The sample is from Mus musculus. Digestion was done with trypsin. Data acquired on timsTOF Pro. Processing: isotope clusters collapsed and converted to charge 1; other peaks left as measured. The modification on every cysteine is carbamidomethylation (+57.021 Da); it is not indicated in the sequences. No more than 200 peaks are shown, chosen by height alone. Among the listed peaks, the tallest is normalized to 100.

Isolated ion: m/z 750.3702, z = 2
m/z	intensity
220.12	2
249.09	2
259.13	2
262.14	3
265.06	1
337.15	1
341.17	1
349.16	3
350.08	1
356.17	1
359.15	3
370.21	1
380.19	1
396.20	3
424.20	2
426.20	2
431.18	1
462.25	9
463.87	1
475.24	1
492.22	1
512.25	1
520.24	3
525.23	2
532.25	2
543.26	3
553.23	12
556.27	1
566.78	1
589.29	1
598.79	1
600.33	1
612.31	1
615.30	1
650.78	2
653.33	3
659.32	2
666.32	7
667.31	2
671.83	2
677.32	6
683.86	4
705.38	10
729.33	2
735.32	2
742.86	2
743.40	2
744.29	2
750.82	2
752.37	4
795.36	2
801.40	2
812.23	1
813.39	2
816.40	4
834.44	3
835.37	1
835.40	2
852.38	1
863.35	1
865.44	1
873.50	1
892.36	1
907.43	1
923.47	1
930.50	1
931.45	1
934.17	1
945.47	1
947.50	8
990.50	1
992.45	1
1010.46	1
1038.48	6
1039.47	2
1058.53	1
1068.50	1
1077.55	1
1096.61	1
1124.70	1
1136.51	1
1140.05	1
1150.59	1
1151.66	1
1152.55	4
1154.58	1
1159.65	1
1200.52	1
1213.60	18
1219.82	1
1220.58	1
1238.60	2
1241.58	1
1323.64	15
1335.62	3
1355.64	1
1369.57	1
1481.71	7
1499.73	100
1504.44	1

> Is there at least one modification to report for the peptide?
No.

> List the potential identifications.
SAQHELEKDLSDK
Match probability: 99%

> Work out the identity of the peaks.
ion	m/z
y2	262.14
y4	462.25
y6	705.38
y7	834.44
y8	947.50
y10	1213.60
b4	424.20
b5	553.23
b6	666.32
b7	795.36
b8	923.47
b9	1038.48
b11	1238.60
b12 2+	677.32
y7-H2O	816.40
y8-NH3	930.50
y9-H2O	1058.53
y10-NH3 2+	598.79
y11-H2O	1323.64
b11-H2O	1220.58
b12-H2O	1335.62
a4	396.20
p	1499.73
int. DLSD	431.18